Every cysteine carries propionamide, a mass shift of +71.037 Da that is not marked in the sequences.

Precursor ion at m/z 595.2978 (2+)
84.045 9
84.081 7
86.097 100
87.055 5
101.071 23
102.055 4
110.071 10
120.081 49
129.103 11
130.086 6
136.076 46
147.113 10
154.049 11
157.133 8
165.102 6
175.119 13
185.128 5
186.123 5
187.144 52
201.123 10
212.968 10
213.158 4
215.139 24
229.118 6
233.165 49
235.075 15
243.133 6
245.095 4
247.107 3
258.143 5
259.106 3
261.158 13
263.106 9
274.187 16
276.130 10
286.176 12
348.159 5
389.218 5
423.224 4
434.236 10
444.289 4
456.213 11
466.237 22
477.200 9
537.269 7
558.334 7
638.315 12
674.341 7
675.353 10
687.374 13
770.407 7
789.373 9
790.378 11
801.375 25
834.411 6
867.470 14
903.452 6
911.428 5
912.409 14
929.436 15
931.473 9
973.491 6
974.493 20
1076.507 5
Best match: IFQYTNFEK, probability 0.99
PTMs: none | Chemical formula: C57H80N12O16 | Monoisotopic mass: 1188.5815 Da | Matched intensity: 51% | Bond coverage: 7 of 8 | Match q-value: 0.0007 | Protein match: Geranylgeranyl transferase type-1 subunit beta (PGGT1B, Q5EAD5) | Organism: Bos taurus | Measured neutral mass: 1188.581 Da
Peak identities:
Imm-L/I	86.097
a2	233.165
Imm-F	120.081
Imm-Y	136.076
y6	801.375
Imm-Q	101.071
y7	929.436
y7-NH3	912.409
b2	261.158
y5	638.315
y1-H2O	129.103
y7-H2O++	456.213
y1	147.113
Imm-E-H2O	84.045
Imm-K-NH3	84.081
y4	537.269
y1-NH3	130.086
y2-H2O	258.143
y8	1076.507
Imm-N	87.055
y7-H2O	911.428
b3	389.218
Imm-E	102.055
y3	423.224

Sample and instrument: The sample derives from Bos taurus. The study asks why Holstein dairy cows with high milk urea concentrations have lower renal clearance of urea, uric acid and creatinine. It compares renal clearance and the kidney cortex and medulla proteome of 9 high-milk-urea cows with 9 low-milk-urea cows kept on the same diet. Recorded for this sample: strain: German Holstein; material: kidney cortex and medulla; medium: total mixed ration, 15% crude protein. Digestion of the proteins employed trypsin. Measurements were performed with Q Exactive HF as the instrument.